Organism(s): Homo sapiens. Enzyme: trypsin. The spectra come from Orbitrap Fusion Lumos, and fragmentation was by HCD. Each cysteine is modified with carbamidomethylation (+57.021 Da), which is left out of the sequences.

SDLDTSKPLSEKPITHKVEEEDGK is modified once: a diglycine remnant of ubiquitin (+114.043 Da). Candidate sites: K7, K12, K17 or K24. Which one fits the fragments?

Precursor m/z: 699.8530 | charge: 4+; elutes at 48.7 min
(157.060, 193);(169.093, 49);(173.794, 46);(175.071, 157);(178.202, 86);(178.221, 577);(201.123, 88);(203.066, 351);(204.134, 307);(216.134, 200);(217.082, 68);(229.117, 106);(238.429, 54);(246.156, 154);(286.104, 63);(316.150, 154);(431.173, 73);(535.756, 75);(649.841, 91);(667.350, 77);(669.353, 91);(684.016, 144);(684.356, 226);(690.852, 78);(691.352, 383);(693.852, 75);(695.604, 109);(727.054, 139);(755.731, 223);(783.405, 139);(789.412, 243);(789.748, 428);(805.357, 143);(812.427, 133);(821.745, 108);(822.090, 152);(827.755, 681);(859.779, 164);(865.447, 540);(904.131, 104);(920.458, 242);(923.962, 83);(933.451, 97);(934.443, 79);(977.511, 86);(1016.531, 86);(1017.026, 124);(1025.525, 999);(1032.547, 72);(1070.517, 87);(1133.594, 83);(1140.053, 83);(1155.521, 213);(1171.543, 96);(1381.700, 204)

The modification is placed on K12, which gives SDLDTSKPLSEK[GG]PITHKVEEEDGK. What is seen for y17+++ at 684.016, y15++ at 920.458 and y17++ at 1025.525 fits K12 and does not fit K7. The ion evidence from y8+ at 933.451, y9+ at 1070.517 and y10+ at 1171.543 matches a modified K12 and not a modification on K17. Agreement with y2+ at 204.134, y7+ at 805.357 and y8+ at 933.451 is found for K12 but not for K24.

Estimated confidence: 99%
Peak assignments: {"175.071": "a2+", "201.123": "int. LS", "203.066": "b2+", "204.134": "y2+", "216.134": "int. SK", "217.082": "int. DT", "229.117": "int. DL", "316.150": "b3+", "431.173": "b4+", "535.756": "y9++", "669.353": "int. PLSEK[GG]", "684.016": "y17+++", "684.356": "y17+++ 13C", "691.352": "y12++", "695.604": "precursor-NH3++++", "755.731": "y19+++", "789.412": "y20+++", "789.748": "y20+++ 13C", "805.357": "y7+", "812.427": "y13++", "827.755": "y21+++", "865.447": "y22+++", "920.458": "y15++", "923.962": "b16-NH3++", "933.451": "y8+", "1016.531": "y17-H2O++", "1017.026": "y17-H2O++ 13C", "1025.525": "y17++", "1070.517": "y9+", "1171.543": "y10+", "1381.700": "y12+"}